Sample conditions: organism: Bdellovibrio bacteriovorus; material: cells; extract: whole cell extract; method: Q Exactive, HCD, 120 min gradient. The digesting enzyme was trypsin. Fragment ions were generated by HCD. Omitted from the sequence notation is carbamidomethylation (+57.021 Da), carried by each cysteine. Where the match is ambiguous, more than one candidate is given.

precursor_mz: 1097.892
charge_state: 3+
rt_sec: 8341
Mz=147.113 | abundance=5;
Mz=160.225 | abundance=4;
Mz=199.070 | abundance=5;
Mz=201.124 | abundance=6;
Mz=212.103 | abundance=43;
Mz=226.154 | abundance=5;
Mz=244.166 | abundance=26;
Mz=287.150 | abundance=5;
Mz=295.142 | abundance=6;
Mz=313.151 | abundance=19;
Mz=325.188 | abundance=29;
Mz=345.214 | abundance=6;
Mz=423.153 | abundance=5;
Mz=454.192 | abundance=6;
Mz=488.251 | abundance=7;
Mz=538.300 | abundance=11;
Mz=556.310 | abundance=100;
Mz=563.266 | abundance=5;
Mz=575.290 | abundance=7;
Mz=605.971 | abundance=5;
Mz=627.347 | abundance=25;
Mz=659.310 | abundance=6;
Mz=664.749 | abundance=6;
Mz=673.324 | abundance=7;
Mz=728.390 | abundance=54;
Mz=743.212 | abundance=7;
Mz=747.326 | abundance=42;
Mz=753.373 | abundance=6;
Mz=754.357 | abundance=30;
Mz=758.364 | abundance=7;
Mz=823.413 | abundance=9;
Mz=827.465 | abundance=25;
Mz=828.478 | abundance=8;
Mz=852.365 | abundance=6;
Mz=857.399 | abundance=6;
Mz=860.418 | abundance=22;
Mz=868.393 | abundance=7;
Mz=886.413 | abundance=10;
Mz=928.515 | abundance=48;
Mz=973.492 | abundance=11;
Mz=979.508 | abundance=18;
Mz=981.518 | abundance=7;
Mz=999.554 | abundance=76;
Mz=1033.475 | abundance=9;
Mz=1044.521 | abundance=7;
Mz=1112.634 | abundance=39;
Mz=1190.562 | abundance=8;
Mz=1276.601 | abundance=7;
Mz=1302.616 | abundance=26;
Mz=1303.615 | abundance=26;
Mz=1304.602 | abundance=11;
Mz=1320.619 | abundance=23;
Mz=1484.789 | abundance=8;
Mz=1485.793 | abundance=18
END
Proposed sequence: QWTQNLDFSSLPNLYSGDLIATVTAPGGTPK (good)
Intensity explained: 73%
Bonds covered: 14 of 30
From protein: Putative RTX family exoprotein (Bd1623, Q6MMK5)
Species: Bdellovibrio bacteriovorus
Observed mass: 3290.654 Da
Explained peaks: 147.11 y1 | 244.17 y2 | 345.21 y3 | 556.31 y6 | 627.35 y7 | 728.39 y8 | 827.47 y9 | 928.52 y10 | 999.55 y11 | 1112.63 y12 | 1484.79 y16 | 886.41 b7 | 1033.48 b8 | 1320.62 b11 | 226.15 y2-H2O | 538.30 y6-H2O | 753.37 b6-H2O | 754.36 b6-NH3 | 868.39 b7-H2O | 1302.62 b11-H2O | 1303.62 b11-NH3 | 287.15 a2 | 201.12 internal SL | 212.10 internal PN | 313.15 internal PGGT | 325.19 internal LPN | 423.15 internal YSGD | 488.25 internal PNLY